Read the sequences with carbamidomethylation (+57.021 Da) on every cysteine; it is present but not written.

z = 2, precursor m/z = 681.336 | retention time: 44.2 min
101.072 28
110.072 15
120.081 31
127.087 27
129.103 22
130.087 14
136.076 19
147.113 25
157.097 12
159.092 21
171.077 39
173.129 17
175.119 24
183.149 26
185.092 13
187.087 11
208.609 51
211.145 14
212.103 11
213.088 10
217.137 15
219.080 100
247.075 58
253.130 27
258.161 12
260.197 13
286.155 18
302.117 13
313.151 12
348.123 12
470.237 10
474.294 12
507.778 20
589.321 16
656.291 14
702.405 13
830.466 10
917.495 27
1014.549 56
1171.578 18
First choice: DMTPSQIDDVLK
Probability correct: 0.99
Modified residues: none
Monoisotopic mass: 1360.6544 Da
Matched intensity: 53%
Backbone bonds with an ion: 9 of 11
Stretches of unproven order: D1-M2, D9-V10
Ions assigned: 101.072: Q immonium, 129.103: y1-H2O, 130.087: y1-NH3, 147.113: y1, 157.097: internal PS-CO, 185.092: internal PS, 219.080: a2, 247.075: b2, 260.197: y2, 313.151: internal PSQ, 348.123: b3, 474.294: y4, 507.778: y9^2+, 589.321: y5, 656.291: internal PSQIDD, 702.405: y6, 830.466: y7, 917.495: y8, 1014.549: y9

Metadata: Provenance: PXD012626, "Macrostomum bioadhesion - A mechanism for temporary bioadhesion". Taxon: Macrostomum lignano. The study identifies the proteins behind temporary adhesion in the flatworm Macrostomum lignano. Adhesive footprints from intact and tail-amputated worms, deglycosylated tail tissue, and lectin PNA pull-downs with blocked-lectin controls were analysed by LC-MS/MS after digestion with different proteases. Experimental condition: strain: DV1; material: tail tissue; extract: deglycosylated. The protease here was trypsin. Precursors were fragmented using HCD; instrument: Q Exactive.